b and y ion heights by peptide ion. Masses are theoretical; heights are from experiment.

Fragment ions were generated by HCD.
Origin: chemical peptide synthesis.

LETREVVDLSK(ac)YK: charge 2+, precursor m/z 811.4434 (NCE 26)
picco 147.113: 150 [y1+]
picco 310.176: 360 [y2+]
picco 480.282: 120 [y3+]
picco 500.283: 20 [b4+]
picco 567.314: 150 [y4+]
picco 680.398: 370 [y5+]
picco 690.380: 999 [y11++]
picco 728.394: 30 [b6+]
picco 795.425: 130 [y6+]
picco 827.462: 100 [b7+]
picco 894.493: 70 [y7+]
picco 942.489: 529 [b8+]
picco 1055.573: 150 [b9+]
picco 1122.604: 30 [y9+]
picco 1142.605: 140 [b10+]
picco 1312.711: 350 [b11+]
picco 1475.774: 190 [b12+]

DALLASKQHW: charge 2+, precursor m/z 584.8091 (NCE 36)
picco 187.071: 839 [b2+]
picco 205.097: 110 [y1+]
picco 300.155: 999 [b3+]
picco 342.156: 869 [y2+]
picco 378.693: 110 [y6++]
picco 413.239: 120 [b4+]
picco 435.235: 180 [y7++]
picco 470.215: 120 [y3+]
picco 482.764: 20 [b9++]
picco 484.277: 40 [b5+]
picco 491.777: 80 [y8++]
picco 527.296: 20 [y9++]
picco 571.309: 30 [b6+]
picco 598.310: 110 [y4+]
picco 685.342: 340 [y5+]
picco 756.379: 679 [y6+]
picco 827.462: 70 [b8+]
picco 869.463: 370 [y7+]
picco 964.521: 20 [b9+]
picco 982.547: 60 [y8+]

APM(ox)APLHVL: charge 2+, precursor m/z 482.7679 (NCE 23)
picco 132.102: 10 [y1+]
picco 169.097: 90 [b2+]
picco 231.170: 80 [y2+]
picco 316.133: 60 [b3+]
picco 367.686: 470 [b7++]
picco 368.229: 30 [y3+]
picco 387.170: 100 [b4+]
picco 398.723: 120 [y7++]
picco 417.221: 390 [b8++]
picco 447.249: 999 [y8++]
picco 578.366: 190 [y5+]
picco 597.307: 60 [b6+]
picco 649.403: 190 [y6+]
picco 734.365: 130 [b7+]
picco 796.439: 210 [y7+]
picco 893.491: 20 [y8+]

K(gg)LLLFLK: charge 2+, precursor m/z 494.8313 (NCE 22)
picco 147.113: 639 [y1+]
picco 260.197: 410 [y2+]
picco 356.229: 529 [b2+]
picco 407.265: 509 [y3+]
picco 469.313: 430 [b3+]
picco 520.349: 509 [y4+]
picco 582.397: 350 [b4+]
picco 633.433: 999 [y5+]
picco 729.466: 350 [b5+]
picco 746.517: 180 [y6+]
picco 842.550: 519 [b6+]

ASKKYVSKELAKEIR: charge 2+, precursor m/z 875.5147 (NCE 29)
picco 175.119: 160 [y1+]
picco 287.171: 120 [b3+]
picco 288.203: 440 [y2+]
picco 415.266: 330 [b4+]
picco 417.246: 110 [y3+]
picco 545.341: 90 [y4+]
picco 578.330: 420 [b5+]
picco 616.378: 140 [y5+]
picco 668.385: 140 [y11++]
picco 677.398: 410 [b6+]
picco 729.462: 180 [y6+]
picco 732.433: 569 [y12++]
picco 764.430: 140 [b7+]
picco 788.459: 40 [b14++]
picco 796.480: 350 [y13++]
picco 839.996: 140 [y14++]
picco 858.504: 370 [y7+]
picco 892.525: 100 [b8+]
picco 986.599: 250 [y8+]
picco 1021.568: 70 [b9+]
picco 1073.631: 999 [y9+]
picco 1134.652: 80 [b10+]
picco 1172.700: 739 [y10+]
picco 1205.689: 60 [b11+]
picco 1333.784: 60 [b12+]
picco 1335.763: 989 [y11+]
picco 1462.826: 140 [b13+]
picco 1463.858: 240 [y12+]
picco 1575.911: 50 [b14+]

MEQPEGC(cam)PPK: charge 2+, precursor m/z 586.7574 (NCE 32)
picco 147.113: 50 [y1+]
picco 244.166: 70 [y2+]
picco 261.090: 230 [b2+]
picco 341.218: 589 [y3+]
picco 389.149: 140 [b3+]
picco 392.687: 100 [y7++]
picco 501.249: 30 [y4+]
picco 558.270: 150 [y5+]
picco 687.313: 100 [y6+]
picco 784.366: 999 [y7+]
picco 912.424: 60 [y8+]
picco 1041.467: 50 [y9+]

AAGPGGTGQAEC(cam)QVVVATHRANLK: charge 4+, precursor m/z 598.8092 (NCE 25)
picco 499.277: 143 [y13+++]
picco 505.299: 143 [y9++]
picco 554.833: 999 [y10++]
picco 604.367: 714 [y11++]
picco 668.396: 428 [y12++]
picco 697.326: 285 [b9+]
picco 731.711: 428 [y21+++]
picco 748.412: 714 [y13++]
picco 750.718: 285 [y22+++]
picco 768.363: 143 [b10+]
picco 812.933: 285 [y14++]
picco 848.452: 285 [y15++]
picco 897.406: 143 [b11+]

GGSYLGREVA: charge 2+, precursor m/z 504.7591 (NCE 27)
picco 115.050: 20 [b2+]
picco 189.123: 50 [y2+]
picco 202.082: 110 [b3+]
picco 322.690: 30 [y6++]
picco 346.180: 30 [b7++]
picco 365.146: 100 [b4+]
picco 404.222: 80 [y7++]
picco 410.701: 70 [b8++]
picco 447.738: 30 [y8++]
picco 474.267: 50 [y4+]
picco 478.230: 100 [b5+]
picco 531.289: 999 [y5+]
picco 644.373: 739 [y6+]
picco 691.352: 50 [b7+]
picco 807.436: 150 [y7+]
picco 820.395: 230 [b8+]
picco 894.468: 30 [y8+]
picco 919.463: 60 [b9+]

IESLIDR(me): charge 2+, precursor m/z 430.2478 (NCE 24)
picco 189.135: 120 [y1+]
picco 243.134: 390 [b2+]
picco 304.162: 60 [y2+]
picco 330.166: 60 [b3+]
picco 417.246: 120 [y3+]
picco 530.330: 90 [y4+]
picco 617.362: 999 [y5+]
picco 746.404: 280 [y6+]